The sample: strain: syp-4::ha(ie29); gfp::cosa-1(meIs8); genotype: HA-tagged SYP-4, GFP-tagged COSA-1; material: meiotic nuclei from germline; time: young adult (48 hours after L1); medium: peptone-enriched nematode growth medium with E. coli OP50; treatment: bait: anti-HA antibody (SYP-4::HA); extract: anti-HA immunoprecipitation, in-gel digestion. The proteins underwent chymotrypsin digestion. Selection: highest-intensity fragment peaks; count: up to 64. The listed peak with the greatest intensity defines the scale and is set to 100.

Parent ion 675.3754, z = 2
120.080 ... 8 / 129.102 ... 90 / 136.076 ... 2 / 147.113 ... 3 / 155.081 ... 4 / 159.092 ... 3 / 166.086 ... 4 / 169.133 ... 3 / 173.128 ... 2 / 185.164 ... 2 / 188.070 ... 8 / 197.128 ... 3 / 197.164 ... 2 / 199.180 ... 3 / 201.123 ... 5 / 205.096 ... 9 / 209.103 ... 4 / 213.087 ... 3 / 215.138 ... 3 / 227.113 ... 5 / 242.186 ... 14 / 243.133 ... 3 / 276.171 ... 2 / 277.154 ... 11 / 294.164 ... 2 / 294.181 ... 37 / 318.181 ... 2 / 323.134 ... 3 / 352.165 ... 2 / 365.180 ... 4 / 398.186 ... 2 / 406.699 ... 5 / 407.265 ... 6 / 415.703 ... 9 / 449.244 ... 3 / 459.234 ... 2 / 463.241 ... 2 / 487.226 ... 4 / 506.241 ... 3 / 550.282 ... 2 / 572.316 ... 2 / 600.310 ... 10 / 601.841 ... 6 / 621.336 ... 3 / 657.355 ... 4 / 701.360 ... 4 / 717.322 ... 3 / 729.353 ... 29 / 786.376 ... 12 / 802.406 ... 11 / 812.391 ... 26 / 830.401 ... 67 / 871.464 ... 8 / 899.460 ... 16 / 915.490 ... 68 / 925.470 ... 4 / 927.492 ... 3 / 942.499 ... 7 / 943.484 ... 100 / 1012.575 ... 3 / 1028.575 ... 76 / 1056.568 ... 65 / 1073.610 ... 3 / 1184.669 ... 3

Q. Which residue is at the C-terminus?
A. Phenylalanine, symbol F.

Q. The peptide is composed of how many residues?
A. A total of 11 residues.

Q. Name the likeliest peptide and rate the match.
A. SRENIETIIKF, probability 0.99

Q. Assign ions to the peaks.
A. 120.080 [F immonium] | 166.086 [y1] | 197.128 [int TI-H2O] | 215.138 [int TI] | 227.113 [b2-NH3] | 242.186 [int IK] | 243.133 [int IE] | 276.171 [y2-H2O] | 277.154 [y2-NH3] | 294.181 [y2] | 365.180 [b6++] | 406.699 [b7-H2O++] | 407.265 [y3] | 415.703 [b7++] | 459.234 [a4] | 463.241 [b8-H2O++] | 487.226 [b4] | 572.316 [a5] | 600.310 [b5] | 701.360 [a6] | 729.353 [b6] | 802.406 [a7] | 812.391 [b7-H2O] | 830.401 [b7] | 915.490 [a8] | 925.470 [b8-H2O] | 943.484 [b8] | 1028.575 [a9] | 1056.568 [b9] | 1184.669 [b10]

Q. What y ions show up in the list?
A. y1, y2 and y3.